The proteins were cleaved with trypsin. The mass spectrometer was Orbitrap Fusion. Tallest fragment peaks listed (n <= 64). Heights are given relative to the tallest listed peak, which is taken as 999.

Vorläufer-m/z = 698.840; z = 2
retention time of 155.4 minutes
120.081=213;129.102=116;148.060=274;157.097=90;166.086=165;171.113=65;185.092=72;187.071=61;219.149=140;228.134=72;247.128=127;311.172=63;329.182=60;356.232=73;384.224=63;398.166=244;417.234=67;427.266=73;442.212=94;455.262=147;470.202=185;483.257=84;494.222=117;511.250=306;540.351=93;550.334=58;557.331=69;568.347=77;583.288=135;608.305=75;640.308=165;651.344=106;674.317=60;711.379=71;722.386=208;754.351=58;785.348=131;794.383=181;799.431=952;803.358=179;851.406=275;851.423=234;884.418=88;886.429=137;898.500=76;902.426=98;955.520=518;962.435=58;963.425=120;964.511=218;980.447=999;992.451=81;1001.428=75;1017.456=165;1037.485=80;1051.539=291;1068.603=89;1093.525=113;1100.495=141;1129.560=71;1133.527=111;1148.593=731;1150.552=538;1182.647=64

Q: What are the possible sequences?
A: NPADLPWGELGVE
Assignment confidence: near certain

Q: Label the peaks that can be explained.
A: 980.447 b9, 1150.552 b11, 511.250 b5, 851.406 b8, 148.060 y1, 398.166 b4, 470.202 int. PWGE, 794.383 b7, 640.308 int. PWGELG, 886.429 y8, 583.288 int. PWGEL, 247.128 y2, 963.425 b9-NH3, 494.222 b5-NH3, 1093.525 b10, 1133.527 b11-NH3, 483.257 a5, 608.305 b6, 417.234 y4, 962.435 b9-H2O

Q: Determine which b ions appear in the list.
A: b4, b5, b6, b7, b8, b9, b10 and b11.

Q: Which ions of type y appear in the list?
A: y1, y2, y4 and y8.

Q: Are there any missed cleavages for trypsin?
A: The peptide contains none.

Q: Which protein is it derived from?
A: Glyceraldehyde-3-phosphate dehydrogenase (APY09_07955, A0A0V8RR28), residues 80 to 92 (shared; other genes: 1).